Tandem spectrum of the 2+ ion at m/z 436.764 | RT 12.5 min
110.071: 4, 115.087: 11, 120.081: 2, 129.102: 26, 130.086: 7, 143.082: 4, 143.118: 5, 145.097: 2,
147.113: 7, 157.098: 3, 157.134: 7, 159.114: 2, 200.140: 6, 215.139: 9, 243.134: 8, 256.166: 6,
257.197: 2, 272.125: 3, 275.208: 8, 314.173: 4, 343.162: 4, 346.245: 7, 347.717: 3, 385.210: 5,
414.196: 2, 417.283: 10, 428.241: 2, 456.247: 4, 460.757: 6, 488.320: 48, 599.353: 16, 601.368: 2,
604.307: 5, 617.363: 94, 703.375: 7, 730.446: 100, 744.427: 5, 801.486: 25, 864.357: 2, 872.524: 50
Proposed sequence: AAIEAAAKK
How sure: confident, 99%
Modifications: none; Elemental formula: C38H69N11O12; Calculated mass: 871.5127 Da; Matched intensity: 88%; Bond coverage: 8 of 8; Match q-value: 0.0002; Protein's organism: Homo sapiens; Order taken from the database: none
Fragment annotation:
115.09: a2
129.10: y1-H2O
130.09: y1-NH3
143.08: b2
147.11: y1
200.14: int. AK
215.14: int. IE-CO
243.13: int. IE
256.17: b3
257.20: y2-H2O
272.13: int. EAA
275.21: y2
314.17: int. AIE
343.16: int. EAAA
346.25: y3
385.21: b4
417.28: y4
456.25: b5
488.32: y5
599.35: y6-H2O
617.36: y6
730.45: y7
801.49: y8
872.52: parent

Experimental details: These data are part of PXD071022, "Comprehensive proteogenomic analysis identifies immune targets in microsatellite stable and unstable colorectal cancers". Source organism: Homo sapiens. Sample conditions: material: primary tumor tissue (colon); clinical group: colorectal adenocarcinoma; extract: HLA class I peptides (W6/32 immunoprecipitation). No protease step here; the peptides were measured undigested. Measured on Orbitrap Ascend.